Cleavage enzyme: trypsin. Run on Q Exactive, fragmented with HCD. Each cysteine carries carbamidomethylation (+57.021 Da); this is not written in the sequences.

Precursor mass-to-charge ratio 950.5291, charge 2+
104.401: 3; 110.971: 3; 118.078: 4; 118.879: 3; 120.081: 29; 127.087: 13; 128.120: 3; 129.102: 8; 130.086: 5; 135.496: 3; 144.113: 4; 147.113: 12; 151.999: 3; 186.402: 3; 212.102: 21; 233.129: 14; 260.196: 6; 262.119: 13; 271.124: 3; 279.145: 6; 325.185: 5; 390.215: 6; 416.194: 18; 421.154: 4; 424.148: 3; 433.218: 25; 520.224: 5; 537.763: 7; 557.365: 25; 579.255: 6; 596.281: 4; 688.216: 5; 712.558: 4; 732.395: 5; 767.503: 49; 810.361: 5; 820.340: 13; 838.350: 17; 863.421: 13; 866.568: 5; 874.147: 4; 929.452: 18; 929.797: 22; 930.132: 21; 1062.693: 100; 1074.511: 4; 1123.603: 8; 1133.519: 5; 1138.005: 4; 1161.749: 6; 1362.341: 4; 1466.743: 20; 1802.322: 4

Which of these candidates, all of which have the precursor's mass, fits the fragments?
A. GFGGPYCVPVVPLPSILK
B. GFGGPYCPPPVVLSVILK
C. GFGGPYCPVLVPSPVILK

Answer: A

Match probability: 0.90
Fragment ions: 147.113 = y1, 260.196 = y2, 557.365 = y5, 767.503 = y7, 866.568 = y8, 1062.693 = y10, 1161.749 = y11, 262.119 = b3, 416.194 = b5, 579.255 = b6, 838.350 = b8, 129.102 = y1-H2O, 130.086 = y1-NH3, 820.340 = b8-H2O, 810.361 = a8, 212.102 = int GGP, 421.154 = int PYC, 520.224 = int PYCV, 120.081 = imm(F)